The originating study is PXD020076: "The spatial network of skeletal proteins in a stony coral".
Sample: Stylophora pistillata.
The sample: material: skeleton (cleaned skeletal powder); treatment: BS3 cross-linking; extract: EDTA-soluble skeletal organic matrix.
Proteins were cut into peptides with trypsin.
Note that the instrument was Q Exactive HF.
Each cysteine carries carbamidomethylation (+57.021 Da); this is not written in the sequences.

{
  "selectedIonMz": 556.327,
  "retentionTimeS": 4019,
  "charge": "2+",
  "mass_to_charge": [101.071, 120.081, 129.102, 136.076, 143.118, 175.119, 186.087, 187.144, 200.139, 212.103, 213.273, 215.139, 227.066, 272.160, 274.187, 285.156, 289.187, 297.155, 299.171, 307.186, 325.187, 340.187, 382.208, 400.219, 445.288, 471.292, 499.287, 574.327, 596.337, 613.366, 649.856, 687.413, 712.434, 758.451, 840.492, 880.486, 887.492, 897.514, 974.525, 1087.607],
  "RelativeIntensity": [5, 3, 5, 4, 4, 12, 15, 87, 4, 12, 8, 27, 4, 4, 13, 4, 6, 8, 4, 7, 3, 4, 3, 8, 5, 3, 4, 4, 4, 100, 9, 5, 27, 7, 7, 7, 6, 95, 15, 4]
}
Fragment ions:
ion	m/z
y1	175.119
y2	274.187
y5	613.366
y5^2	307.186
y6	712.434
y7	840.492
y8	897.514
b2	215.139
b3	272.160
b4	400.219
b5	499.287
b6	596.337
y8-17	880.486
b4-18	382.208
a2	187.144
a5	471.292
int. GQ	186.087
int. GQV	285.156
int. LGQ	299.171
int. QVP	325.187
int. PIE	340.187
imm. Q	101.071
Putative peptide: TLGQVPIEVR
ID confidence: very strong
Other candidates: none close
Backbone bonds with an ion: 7 of 9
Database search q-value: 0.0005
From protein: CD109 antigen (CD109, A0A2B4SN98)
Protein's organism: Stylophora pistillata
Observed mass: 1110.639 Da